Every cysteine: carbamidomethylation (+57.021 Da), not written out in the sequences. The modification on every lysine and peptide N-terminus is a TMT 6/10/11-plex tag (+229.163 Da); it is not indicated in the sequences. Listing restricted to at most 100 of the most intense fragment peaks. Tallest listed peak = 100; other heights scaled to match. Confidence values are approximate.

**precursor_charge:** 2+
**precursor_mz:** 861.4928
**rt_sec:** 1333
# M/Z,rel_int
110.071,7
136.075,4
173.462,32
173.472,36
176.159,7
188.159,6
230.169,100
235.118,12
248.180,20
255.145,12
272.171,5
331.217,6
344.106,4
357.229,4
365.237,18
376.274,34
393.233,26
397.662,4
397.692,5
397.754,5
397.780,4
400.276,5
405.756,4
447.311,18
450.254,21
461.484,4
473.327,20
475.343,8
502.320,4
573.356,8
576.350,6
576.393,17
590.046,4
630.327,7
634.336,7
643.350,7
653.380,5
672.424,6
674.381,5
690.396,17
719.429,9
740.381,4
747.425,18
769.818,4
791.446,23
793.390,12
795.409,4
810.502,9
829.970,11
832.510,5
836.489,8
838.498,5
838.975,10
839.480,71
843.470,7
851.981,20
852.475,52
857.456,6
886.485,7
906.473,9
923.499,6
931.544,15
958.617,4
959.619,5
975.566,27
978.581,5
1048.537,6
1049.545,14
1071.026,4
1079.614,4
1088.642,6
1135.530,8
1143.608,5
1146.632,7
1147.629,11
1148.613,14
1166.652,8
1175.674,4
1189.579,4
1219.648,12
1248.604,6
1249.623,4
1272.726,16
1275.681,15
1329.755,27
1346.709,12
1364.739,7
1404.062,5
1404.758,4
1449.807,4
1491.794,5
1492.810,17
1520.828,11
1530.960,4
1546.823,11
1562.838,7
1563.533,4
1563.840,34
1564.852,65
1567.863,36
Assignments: y1 +K at 376.274, y2 +A at 447.311, y3 +E at 576.350, y4 +N at 690.396, y5 +T at 791.446, y7 +LA at 975.566, y8 +L at 1088.642, y9 +S at 1175.674, y10 +P at 1272.726, y11 +G at 1329.755, b1 +Y at 393.233, b2 +G at 450.254, b4 +PS at 634.336, b5 +L at 747.425, b7 +LA at 931.544, b9 +TN at 1146.632, b10 +E at 1275.681, b11 +A at 1346.709, a1 at 365.237, a5 at 719.429, imm. Y at 136.075, cleaved tag at 230.169
Ranking:
  YGPSLLATNEAK [99%]
Elemental formula: C72[13C]8H130N16[15N]2O23
Theoretical neutral mass: 1720.9765 Da
Precursor mass error: -3.2 ppm
Share of listed intensity explained: 34%
Taxon: Chaetomium thermophilum
Termini: one end was not made by the enzyme

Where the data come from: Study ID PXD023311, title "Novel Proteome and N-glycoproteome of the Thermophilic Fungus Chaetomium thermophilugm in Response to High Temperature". Organism(s): Thermochaetoides thermophila. The sample: strain: CGMCC 3.17990; material: mycelium; medium: CCM medium; time: 3 days growth; temperature: 30, 50 and 55 °C mixed in one TMT set; fraction: 9. Peptides were generated by digestion with trypsin. Acquisition: HCD on Q Exactive Plus.